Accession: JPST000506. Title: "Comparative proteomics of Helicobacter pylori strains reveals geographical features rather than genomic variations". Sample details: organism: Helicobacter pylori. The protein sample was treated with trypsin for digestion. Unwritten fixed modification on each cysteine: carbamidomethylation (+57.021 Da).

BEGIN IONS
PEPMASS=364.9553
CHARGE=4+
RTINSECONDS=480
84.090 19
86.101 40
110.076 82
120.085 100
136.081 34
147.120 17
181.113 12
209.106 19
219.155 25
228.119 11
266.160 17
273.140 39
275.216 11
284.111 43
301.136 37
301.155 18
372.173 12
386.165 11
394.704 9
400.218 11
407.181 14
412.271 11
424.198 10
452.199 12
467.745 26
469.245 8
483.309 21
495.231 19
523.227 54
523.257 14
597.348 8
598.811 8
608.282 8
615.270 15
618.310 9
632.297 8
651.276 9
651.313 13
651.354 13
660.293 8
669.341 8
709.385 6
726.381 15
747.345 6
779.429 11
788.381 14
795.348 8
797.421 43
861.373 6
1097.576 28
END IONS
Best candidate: LFVYHAENAHKK
Match probability: 99%
PTMs: none; Molecular formula: C68H101N19O17; Cleavages seen: 7 of 11; Protein: Protoporphyrinogen IX oxidase (HP_1484, O26018); Residues: 32-43; Protein's organism: Helicobacter pylori; Order not fixed by the main ion series: L1-F2, V3-Y4, H10-K12
Explained peaks: 412.27 (y3) | 467.75 (y8++) | 483.31 (y4) | 523.26 (b9++) | 597.35 (y5) | 598.81 (y10++) | 726.38 (y6) | 779.43 (y7-H2O) | 797.42 (y7)